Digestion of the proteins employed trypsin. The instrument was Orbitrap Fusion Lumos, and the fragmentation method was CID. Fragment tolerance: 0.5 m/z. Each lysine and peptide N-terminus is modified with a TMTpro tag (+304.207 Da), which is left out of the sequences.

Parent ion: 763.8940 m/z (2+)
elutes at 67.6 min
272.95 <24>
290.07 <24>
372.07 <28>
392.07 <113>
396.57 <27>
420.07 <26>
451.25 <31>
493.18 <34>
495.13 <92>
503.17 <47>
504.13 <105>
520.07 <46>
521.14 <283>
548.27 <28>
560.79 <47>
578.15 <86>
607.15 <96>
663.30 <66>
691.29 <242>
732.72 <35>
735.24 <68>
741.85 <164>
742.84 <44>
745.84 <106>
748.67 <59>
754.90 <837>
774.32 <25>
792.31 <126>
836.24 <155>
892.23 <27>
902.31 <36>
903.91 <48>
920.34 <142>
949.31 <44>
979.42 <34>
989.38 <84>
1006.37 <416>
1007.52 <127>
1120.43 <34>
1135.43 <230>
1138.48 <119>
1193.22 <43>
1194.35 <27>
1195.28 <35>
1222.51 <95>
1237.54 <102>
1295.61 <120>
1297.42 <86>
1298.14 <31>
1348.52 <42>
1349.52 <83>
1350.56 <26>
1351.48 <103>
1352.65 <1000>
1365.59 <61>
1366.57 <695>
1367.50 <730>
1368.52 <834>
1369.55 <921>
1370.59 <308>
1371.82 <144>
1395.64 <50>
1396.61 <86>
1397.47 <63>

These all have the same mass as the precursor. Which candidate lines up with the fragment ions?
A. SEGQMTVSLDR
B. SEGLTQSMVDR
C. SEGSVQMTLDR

Best fit: B
Number of matched b and y ions: 10 for A, 18 for B and 11 for C.

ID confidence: near certain
Peaks accounted for: 272.95 (y2-17); 290.07 (y2); 372.07 (y3-17); 392.07 (b1); 493.18 (a2); 504.13 (y9^2 or b2-17); 520.07 (y4); 521.14 (b2); 578.15 (b3); 607.15 (y5); 663.30 (a4); 691.29 (b4); 735.24 (y6); 754.90 (precursor-18^2); 774.32 (b5-18); 792.31 (b5); 836.24 (y7); 902.31 (b6-18); 920.34 (b6); 949.31 (y8); 979.42 (a7); 989.38 (b7-18 or y9-17); 1006.37 (y9); 1007.52 (y9 M+1); 1120.43 (b8-18); 1135.43 (y10); 1138.48 (b8); 1237.54 (b9); 1352.65 (b10)